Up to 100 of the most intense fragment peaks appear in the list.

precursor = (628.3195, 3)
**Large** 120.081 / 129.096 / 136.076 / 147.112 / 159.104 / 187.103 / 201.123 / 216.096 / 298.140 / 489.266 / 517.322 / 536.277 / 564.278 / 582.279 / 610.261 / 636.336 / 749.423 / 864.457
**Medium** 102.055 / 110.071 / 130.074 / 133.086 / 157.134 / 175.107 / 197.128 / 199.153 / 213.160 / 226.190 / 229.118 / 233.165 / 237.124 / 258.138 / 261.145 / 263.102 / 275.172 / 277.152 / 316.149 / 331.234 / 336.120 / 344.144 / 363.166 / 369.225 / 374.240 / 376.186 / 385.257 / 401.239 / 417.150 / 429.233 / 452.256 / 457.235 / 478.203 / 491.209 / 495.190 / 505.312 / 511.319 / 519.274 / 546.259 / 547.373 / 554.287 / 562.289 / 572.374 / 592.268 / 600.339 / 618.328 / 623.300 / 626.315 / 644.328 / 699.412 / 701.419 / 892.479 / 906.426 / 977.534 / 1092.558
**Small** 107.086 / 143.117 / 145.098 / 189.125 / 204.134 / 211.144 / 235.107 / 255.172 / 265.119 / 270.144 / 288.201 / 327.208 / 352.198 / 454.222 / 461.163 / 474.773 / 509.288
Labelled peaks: y1 at 147.112, y2 at 275.172, y3 at 374.240, y4 at 489.266, y5 at 636.336, y6 at 749.423, y7 at 864.457, y8 at 977.534, y9 at 1092.558, b3 at 316.149, b4 at 429.233, b6 at 644.328, b8 at 906.426, y5-H2O at 618.328, b3-H2O at 298.140, b6-H2O at 626.315, a4 at 401.239, int(DLD) at 344.144, int(SQF) at 363.166, int(FDL) at 376.186, immonium E at 102.055, immonium F at 120.081
Peptide: VSEISQFDLDLFDVQK (99%)
Modifications: none
Formula: C85H131N19O29
Theoretical neutral mass: 1881.9360 Da
Error: +0.4 ppm
Intensity explained: 36%
Order taken from the database: V1-E3, S5-Q6

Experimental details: The enzyme used for digestion was trypsin.